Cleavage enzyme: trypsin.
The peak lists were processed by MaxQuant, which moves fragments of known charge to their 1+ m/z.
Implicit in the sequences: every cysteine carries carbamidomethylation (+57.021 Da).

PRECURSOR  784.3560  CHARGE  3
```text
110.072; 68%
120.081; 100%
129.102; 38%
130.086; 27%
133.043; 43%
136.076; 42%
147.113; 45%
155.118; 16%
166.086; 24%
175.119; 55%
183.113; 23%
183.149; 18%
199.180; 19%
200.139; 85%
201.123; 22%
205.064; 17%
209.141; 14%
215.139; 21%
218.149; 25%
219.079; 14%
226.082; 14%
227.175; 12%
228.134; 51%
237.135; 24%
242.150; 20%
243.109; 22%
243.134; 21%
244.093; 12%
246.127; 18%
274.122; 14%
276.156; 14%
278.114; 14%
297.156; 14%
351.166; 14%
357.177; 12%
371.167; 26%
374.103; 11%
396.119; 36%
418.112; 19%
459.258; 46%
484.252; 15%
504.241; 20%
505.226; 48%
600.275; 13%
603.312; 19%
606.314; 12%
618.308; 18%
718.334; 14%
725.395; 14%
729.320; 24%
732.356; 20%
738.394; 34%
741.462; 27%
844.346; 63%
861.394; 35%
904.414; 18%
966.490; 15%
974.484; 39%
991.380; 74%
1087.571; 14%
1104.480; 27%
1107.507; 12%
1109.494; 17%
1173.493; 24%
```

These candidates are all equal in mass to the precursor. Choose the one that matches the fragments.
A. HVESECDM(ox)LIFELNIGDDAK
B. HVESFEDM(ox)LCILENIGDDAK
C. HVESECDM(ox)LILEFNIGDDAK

Select B (HVESFEDM(ox)LCILENIGDDAK). Matched fragment ions of the b and y series: 8 for A, 15 for B and 7 for C.

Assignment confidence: very strong, 99%
Peaks accounted for:
- y1 +K, 147.113
- y2 +A, 218.149
- y5 +GDD, 505.226
- y6 +I, 618.308
- y7 +N, 732.356
- y8 +E, 861.394
- y9 +L, 974.484
- y10 +I, 1087.571
- y19++, 1107.507
- b2 +HV, 237.135
- b5 +ESF, 600.275
- b6 +E, 729.320
- b7 +D, 844.346
- b8 +M(ox), 991.380
- b9 +L, 1104.480
- y1-H2O, 129.102
- y1-NH3, 130.086
- y2-H2O, 200.139
- y2-NH3, 201.123
- a2, 209.141
- internal-IL-CO, 199.180
- internal-LE-CO, 215.139
- internal-EN-H2O, 226.082
- internal-IL, 227.175
- internal-NI, 228.134
- internal-LE, 243.134
- internal-EN, 244.093
- internal-LC-CO, 246.127
- internal-LC, 274.122
- internal-LEN, 357.177
- immonium H, 110.072
- immonium F, 120.081
- immonium C(cam), 133.043